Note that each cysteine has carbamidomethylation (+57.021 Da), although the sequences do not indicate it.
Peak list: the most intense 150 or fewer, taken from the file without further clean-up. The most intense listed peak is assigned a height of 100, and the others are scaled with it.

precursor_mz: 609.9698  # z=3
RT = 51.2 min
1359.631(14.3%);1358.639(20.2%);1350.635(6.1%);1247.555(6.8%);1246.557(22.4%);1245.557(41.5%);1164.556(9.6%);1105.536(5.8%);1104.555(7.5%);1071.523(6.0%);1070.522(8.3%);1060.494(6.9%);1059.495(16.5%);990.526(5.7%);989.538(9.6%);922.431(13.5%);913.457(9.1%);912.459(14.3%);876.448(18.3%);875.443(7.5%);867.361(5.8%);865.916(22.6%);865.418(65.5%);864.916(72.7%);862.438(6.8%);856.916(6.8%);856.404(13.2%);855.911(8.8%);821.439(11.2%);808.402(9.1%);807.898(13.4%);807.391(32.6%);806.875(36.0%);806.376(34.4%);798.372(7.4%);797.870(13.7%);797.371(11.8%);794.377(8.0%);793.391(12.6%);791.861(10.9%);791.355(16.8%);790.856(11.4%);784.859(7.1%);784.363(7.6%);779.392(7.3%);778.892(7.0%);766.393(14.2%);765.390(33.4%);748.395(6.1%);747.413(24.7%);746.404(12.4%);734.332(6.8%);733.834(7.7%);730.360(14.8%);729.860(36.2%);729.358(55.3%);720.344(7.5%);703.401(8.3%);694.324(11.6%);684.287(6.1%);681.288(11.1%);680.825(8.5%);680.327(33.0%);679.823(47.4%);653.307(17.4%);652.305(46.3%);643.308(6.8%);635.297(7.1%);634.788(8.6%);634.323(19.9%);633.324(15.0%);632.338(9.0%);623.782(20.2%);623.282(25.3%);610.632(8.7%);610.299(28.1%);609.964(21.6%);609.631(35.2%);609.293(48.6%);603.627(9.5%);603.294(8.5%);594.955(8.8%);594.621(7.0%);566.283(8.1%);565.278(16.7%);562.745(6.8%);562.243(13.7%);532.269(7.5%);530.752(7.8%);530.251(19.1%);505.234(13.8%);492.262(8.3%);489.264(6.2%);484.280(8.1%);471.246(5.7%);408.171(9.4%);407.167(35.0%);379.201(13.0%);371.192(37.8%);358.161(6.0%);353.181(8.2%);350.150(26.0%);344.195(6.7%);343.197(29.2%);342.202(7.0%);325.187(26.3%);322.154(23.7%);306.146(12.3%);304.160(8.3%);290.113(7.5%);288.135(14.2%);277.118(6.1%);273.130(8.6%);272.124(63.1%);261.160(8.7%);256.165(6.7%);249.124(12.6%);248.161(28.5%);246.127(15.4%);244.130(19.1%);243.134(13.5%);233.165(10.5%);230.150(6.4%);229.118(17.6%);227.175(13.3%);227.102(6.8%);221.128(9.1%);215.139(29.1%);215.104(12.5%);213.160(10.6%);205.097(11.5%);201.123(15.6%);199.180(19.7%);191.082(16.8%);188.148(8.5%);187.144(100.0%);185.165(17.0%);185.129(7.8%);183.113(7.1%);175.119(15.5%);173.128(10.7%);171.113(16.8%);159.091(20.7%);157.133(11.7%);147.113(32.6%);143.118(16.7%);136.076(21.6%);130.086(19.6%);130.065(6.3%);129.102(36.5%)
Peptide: VN(deam)GVVIGEHEVEWMTK - very high
Chemical formula: C81H126N20O26S
Error: +0.2 ppm
Share of listed intensity explained: 40%
Backbone bonds with an ion: 14 of 15
Neutral mass: 1826.888 Da
Residues whose order the peaks leave open: G7-E8
Fragment ions:
- y1-H2O, 129.102
- y1-NH3, 130.086
- y1, 147.113
- imm. W, 159.091
- b2, 215.104
- y2-H2O, 230.150
- a3, 244.130
- y2, 248.161
- int. GVV, 256.165
- b3, 272.124
- b3 isotope, 273.130
- a4, 343.197
- b4-H2O, 353.181
- int. EVE, 358.161
- b4, 371.192
- y3, 379.201
- y8++, 530.251
- y8++ isotope, 530.752
- y4, 565.278
- y4 isotope, 566.283
- y10++, 623.282
- y10++ isotope, 623.782
- y11++, 679.823
- y11++ isotope, 680.327
- y11++ 2nd isotope, 680.825
- y5, 694.324
- y12++, 729.358
- y12++ isotope, 729.860
- y12++ 2nd isotope, 730.360
- y13++, 778.892
- y13++ isotope, 779.392
- y6, 793.391
- y15-H2O++, 855.911
- y15-NH3++, 856.404
- y15++, 864.916
- y15++ isotope, 865.418
- y15++ 2nd isotope, 865.916
- y7, 922.431
- y8, 1059.495
- y8 isotope, 1060.494
- y10, 1245.557
- y10 isotope, 1246.557
- y10 2nd isotope, 1247.555
- y11, 1358.639
- y11 isotope, 1359.631

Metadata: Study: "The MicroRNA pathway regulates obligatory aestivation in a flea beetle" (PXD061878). In terms of species, the sample is from Psylliodes chrysocephalus. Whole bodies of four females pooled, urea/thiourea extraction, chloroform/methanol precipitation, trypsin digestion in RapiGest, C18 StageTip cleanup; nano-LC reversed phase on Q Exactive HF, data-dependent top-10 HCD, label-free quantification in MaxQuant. Recorded for this sample: material: whole body, adult females (pool of 4). Enzymatic digestion was performed using trypsin. Method used for fragmentation: HCD.